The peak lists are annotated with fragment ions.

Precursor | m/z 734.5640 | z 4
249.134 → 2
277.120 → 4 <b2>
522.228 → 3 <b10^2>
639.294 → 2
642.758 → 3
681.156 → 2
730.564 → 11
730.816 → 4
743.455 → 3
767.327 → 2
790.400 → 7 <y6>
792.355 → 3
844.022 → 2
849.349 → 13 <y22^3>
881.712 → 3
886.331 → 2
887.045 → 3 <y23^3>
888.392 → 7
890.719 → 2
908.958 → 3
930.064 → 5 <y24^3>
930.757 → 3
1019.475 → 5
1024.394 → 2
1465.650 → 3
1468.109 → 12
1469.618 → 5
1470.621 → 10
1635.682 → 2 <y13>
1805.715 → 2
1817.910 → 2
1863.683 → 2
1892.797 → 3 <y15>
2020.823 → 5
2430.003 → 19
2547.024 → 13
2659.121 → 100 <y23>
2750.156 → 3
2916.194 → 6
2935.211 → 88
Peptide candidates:
1. FELDGSEHGAEQEEDEDEVEQEEKK (prob. 0.90)
Monoisotopic mass: 2934.2163 Da; Mass error: +3.6 ppm; Cleavages seen: 6 of 24; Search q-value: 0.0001; Precursor neutral mass: 2934.227 Da

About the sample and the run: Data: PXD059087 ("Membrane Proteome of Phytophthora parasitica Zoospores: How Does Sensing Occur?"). The specimen is from Phytophthora nicotianae. The sample: material: zoospore flagella membrane fraction; time: zoospore stage; medium: V8 liquid medium, then 2% water agar for 7 days, zoospores released in water; extract: membrane-enriched (Mem-PER), SDS-PAGE gel band in-gel tryptic digest. Peptides were generated by digestion with trypsin. What were the spectra measured on? timsTOF Pro.